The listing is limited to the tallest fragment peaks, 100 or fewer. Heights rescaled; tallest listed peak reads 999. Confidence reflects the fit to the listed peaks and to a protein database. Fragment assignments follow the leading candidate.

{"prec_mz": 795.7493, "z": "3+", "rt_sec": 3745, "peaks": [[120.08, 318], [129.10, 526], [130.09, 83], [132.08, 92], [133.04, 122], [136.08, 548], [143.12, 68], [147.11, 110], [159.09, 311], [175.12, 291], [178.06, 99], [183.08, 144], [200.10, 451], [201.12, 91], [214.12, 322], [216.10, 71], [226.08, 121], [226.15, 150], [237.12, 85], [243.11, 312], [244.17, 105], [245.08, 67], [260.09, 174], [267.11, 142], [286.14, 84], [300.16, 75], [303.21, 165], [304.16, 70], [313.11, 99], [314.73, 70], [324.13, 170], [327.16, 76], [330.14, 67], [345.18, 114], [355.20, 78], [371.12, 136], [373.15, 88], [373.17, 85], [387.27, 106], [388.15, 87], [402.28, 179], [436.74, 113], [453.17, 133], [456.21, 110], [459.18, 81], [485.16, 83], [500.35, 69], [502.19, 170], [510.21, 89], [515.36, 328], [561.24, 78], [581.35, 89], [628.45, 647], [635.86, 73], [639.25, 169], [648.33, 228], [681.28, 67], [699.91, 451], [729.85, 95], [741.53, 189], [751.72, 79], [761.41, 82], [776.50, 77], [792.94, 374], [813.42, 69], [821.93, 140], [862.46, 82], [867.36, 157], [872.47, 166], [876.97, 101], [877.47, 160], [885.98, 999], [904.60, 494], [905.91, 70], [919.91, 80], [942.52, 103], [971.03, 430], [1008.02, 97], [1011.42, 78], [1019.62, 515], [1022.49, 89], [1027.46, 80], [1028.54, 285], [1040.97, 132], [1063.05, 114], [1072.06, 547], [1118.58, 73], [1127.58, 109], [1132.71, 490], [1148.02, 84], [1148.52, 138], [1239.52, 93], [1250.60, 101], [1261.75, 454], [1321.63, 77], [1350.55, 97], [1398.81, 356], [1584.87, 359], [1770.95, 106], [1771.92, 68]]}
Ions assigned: 147.11 -> y1 +K | 303.21 -> y2 +R | 402.28 -> y3 +V | 515.36 -> y4 +L | 628.45 -> y5 +L | 314.73 -> y5++ | 741.53 -> y6 +I | 904.60 -> y7 +Y | 1019.62 -> y8 +D | 1132.71 -> y9 +I | 1261.75 -> y10 +E | 1398.81 -> y11 +H | 699.91 -> y11++ | 1584.87 -> y13 +GE | 792.94 -> y13++ | 1770.95 -> y14 +W | 885.98 -> y14++ | 942.52 -> y15++ +I | 971.03 -> y16++ +G | 1028.54 -> y17++ +D | 1072.06 -> y18++ +S | 243.11 -> b2 +(carb)-AQ | 330.14 -> b3 +S | 502.19 -> b5 +DG | 129.10 -> y1-H2O | 130.09 -> y1-NH3 | 876.97 -> y14-H2O++ | 877.47 -> y14-NH3++ | 1063.05 -> y18-H2O++ | 1127.58 -> y19-NH3++ | 226.08 -> b2-NH3 | 313.11 -> b3-NH3 | 485.16 -> b5-NH3 | 216.10 -> QS internal | 260.09 -> SDG internal | 267.11 -> EH internal | 286.14 -> DGI internal | 324.13 -> GEH internal | 373.15 -> WGE internal | 373.17 -> SDGI internal | 388.15 -> QSDG internal | 453.17 -> GEHE internal | 510.21 -> WGEH internal | 136.08 -> imm Y | 159.09 -> imm W
Putative peptide: (carb)-AQSDGIWGEHEIDYILLVRK (very strong, 99%)
Calculated mass: 2384.2125 Da
Share of listed intensity explained: 64%
Taxon: Homo sapiens
Neutral mass: 2384.226 Da

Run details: The biological source of the sample is Homo sapiens. Conditions of this sample: clinical group: histologically normal; time: fetal; material: testis; extract: basic reversed-phase peptide fractionation; method: basic reversed-phase fractionation, LTQ Orbitrap Elite; fraction: 28. Digestion protease: trypsin. MS2 fragmentation method: HCD.